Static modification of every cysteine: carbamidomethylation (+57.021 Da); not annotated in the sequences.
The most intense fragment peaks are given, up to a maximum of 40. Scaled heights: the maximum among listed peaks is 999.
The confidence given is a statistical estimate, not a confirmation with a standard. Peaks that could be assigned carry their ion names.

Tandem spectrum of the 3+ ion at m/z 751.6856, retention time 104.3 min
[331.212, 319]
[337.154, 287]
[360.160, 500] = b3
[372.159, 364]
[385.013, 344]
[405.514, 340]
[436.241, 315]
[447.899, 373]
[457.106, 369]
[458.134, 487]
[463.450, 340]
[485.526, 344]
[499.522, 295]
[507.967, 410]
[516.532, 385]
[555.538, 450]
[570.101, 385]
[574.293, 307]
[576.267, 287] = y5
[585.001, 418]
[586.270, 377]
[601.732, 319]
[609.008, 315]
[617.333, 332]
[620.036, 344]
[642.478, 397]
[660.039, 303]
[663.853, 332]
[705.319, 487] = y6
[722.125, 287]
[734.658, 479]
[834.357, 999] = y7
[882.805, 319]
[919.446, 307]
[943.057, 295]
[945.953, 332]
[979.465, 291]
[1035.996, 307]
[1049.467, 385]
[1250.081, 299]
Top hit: DLMVVAGEYNIDVEEGSEQR (60%)
Measured neutral mass: 2252.035 Da

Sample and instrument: Cleavage enzyme: trypsin. Note that the instrument was timsTOF Pro.